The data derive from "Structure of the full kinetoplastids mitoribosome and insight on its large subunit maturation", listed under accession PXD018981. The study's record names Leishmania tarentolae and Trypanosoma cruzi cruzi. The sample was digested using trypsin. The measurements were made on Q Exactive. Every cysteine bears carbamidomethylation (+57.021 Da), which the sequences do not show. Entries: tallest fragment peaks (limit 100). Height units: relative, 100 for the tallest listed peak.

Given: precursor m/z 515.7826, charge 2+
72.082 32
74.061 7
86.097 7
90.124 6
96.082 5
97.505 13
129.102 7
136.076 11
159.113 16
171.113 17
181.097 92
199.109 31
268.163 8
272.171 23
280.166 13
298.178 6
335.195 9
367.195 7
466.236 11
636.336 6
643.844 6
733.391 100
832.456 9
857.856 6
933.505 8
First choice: PTVPGLMSTK [0.99]
Modifications: none
Molecular formula: C45H79N11O14S
Theoretical neutral mass: 1029.5529 Da
Matched intensity: 81%
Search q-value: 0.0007
Measured neutral mass: 1029.551 Da
Specificity: one end was not made by the enzyme
Order taken from the database: G5-L6, S8-K10
Labelled peaks:
72.082,imm. V
74.061,imm. T
86.097,imm. L/I
129.102,y1-H2O
171.113,a2
181.097,b2-H2O
199.109,b2
268.163,int. PGL
280.166,b3-H2O
298.178,b3
335.195,y3
367.195,y7 2+
466.236,y4
636.336,y6
733.391,y7
832.456,y8
933.505,y9